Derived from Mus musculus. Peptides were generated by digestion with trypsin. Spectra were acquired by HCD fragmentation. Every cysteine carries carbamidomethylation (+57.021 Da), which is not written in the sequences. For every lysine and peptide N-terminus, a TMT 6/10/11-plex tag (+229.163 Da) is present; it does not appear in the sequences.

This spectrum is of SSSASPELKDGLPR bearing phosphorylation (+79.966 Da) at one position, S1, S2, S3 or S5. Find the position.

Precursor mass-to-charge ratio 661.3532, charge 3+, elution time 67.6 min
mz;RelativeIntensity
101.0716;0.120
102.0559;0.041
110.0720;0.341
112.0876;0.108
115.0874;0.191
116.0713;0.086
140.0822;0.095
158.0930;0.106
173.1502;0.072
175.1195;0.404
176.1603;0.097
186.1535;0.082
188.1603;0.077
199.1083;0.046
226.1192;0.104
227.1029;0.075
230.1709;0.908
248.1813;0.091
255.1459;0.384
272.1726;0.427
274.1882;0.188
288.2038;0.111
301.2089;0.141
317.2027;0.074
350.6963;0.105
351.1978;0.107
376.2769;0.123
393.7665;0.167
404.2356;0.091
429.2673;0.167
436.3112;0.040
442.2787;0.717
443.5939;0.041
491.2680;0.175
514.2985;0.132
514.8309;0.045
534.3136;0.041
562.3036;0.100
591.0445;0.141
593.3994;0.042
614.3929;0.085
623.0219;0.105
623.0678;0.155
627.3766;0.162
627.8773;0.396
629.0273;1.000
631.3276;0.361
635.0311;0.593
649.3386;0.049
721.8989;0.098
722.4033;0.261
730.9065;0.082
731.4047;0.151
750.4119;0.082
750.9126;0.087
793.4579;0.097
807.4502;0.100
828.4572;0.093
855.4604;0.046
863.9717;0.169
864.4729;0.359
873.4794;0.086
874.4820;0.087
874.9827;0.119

It is S5, and not S3, that fits b3 at 491.2680 and b4 at 562.3036. S5 accounts for b2 at 404.2356, b3 at 491.2680 and b4 at 562.3036, which S2 cannot do. Agreement with b2 at 404.2356, b3 at 491.2680 and b4 at 562.3036 is found for S5 but not for S1. So it is S5: SSSAS(ph)PELKDGLPR.

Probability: 0.99
Peak annotations:
y1 175.1195
y2 272.1726
y4 442.2787
y9(2+) 627.3766
b1 317.2027
b2 404.2356
b3 491.2680
b4 562.3036
y1-NH3 158.0930
y2-NH3 255.1459
b5-H3PO4 631.3276
b10-H3PO4(2+) 721.8989
b11-H3PO4(2+) 750.4119
a4 534.3136
E immonium 102.0559
R-NH3 immonium 112.0876
whole tag 230.1709
b11-H3PO4(2+) iso1 750.9126